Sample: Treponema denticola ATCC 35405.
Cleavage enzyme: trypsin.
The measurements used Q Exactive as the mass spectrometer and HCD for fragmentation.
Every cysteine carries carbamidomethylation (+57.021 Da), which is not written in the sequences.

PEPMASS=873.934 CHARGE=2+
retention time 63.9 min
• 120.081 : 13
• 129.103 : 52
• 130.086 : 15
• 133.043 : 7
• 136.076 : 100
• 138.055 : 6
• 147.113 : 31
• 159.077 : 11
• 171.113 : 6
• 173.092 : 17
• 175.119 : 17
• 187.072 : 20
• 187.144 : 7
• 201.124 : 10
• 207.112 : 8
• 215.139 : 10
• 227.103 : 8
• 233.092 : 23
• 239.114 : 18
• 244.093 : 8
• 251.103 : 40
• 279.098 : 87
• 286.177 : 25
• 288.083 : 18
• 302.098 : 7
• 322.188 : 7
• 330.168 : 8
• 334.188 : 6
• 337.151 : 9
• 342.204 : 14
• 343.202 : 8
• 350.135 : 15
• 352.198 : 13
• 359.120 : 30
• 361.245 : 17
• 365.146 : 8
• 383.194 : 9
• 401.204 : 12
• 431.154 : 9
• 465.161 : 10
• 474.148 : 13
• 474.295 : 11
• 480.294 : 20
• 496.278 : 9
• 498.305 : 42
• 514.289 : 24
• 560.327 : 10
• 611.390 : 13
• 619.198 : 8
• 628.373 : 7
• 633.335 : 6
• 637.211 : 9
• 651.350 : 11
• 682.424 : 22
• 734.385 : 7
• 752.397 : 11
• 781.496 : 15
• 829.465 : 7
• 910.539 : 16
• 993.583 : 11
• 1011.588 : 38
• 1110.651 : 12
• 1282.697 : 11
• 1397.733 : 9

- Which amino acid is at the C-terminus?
  Lysine (K).

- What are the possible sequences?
  1. YDADGDVTEVALHTIK | high

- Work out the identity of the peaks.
  y1-H2O = 129.103 | y1-NH3 = 130.086 | imm. Y = 136.076 | y1 = 147.113 | internal DA-CO = 159.077 | internal VA = 171.113 | internal DA = 187.072 | internal TI-CO = 187.144 | internal VT = 201.124 | internal TI = 215.139 | internal HT = 239.114 | internal ADG = 244.093 | a2 = 251.103 | b2 = 279.098 | internal DGD = 288.083 | internal DAD = 302.098 | internal ALH = 322.188 | internal VTE = 330.168 | internal LHT-H2O = 334.188 | b3 = 350.135 | internal LHT = 352.198 | internal DADG = 359.120 | y3 = 361.245 | internal TEVA = 401.204 | b4 = 465.161 | y4-H2O = 480.294 | y4 = 498.305 | y5 = 611.390 | b6-H2O = 619.198 | y12-NH3++ = 633.335 | b6 = 637.211 | y6 = 682.424 | y7 = 781.496 | y8 = 910.539 | y9-H2O = 993.583 | y9 = 1011.588 | y10 = 1110.651 | y12 = 1282.697 | y13 = 1397.733